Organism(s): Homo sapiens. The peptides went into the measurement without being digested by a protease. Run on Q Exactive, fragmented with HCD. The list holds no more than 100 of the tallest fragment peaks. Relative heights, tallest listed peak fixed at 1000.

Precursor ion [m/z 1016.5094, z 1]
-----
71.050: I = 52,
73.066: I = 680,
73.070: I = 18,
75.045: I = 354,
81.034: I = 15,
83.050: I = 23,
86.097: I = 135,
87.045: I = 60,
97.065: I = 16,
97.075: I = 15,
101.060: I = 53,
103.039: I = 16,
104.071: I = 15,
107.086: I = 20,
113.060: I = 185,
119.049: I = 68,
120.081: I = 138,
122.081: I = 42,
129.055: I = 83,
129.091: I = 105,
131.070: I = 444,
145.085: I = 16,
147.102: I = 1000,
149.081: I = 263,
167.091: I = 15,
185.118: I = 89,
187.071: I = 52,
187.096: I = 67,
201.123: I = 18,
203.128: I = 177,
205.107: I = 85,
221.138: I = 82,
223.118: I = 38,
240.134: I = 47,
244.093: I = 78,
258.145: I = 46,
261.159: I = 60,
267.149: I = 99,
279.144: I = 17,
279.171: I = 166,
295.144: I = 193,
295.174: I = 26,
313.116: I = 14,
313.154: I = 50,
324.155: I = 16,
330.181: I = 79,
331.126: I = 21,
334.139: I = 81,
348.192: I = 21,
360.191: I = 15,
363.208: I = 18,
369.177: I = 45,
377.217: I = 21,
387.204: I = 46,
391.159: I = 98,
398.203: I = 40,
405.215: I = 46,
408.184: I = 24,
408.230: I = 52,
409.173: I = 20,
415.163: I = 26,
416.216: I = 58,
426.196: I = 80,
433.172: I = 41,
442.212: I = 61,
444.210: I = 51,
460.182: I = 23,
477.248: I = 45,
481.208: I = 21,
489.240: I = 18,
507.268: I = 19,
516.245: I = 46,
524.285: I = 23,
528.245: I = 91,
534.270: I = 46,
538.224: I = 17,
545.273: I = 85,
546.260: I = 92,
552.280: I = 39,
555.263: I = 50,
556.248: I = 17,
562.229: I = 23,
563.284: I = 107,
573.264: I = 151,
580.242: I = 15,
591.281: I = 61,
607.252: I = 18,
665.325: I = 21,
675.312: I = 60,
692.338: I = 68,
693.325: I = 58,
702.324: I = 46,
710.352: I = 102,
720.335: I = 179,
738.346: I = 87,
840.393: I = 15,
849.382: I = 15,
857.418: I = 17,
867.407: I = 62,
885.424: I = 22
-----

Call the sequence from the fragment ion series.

Precursor at m/z 1016.5094 and 1+, hence neutral mass 1015.502 Da.

b ladder, read from the N-terminal end, beginning with a proton (1.007):
b 187.071: +186.064 = tentatively W, or A + D, or E + G, order unknown
b 244.093: +57.022 = G
b 331.126: +87.033 = S
b 444.210: +113.084 = L/I
b 591.281: +147.071 = F
b 738.346: +147.065 = F
b 885.424: +147.078 = F
Gap between the last b ion and the whole peptide (MH+, less water): 113.07 = L/I

These singly charged ions give only part of the sequence: [gap 186.064]GSLFFFL. L is written for L/I.

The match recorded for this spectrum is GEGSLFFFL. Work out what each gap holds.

- GE: calculated 186.064, observed 186.064
Its calculated mass is 1015.501 Da, and the precursor gives 1015.502.

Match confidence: high
Marked peaks:
- 279.171: y2
- 187.071: b2
- 244.093: b3
- 331.126: b4
- 444.210: b5
- 591.281: b6
- 738.346: b7
- 885.424: b8
- 261.159: y2-H2O
- 408.230: y3-H2O
- 313.116: b4-H2O
- 426.196: b5-H2O
- 573.264: b6-H2O
- 720.335: b7-H2O
- 867.407: b8-H2O
- 416.216: a5
- 563.284: a6
- 710.352: a7
- 857.418: a8
- 86.097: immonium L/I
- 120.081: immonium F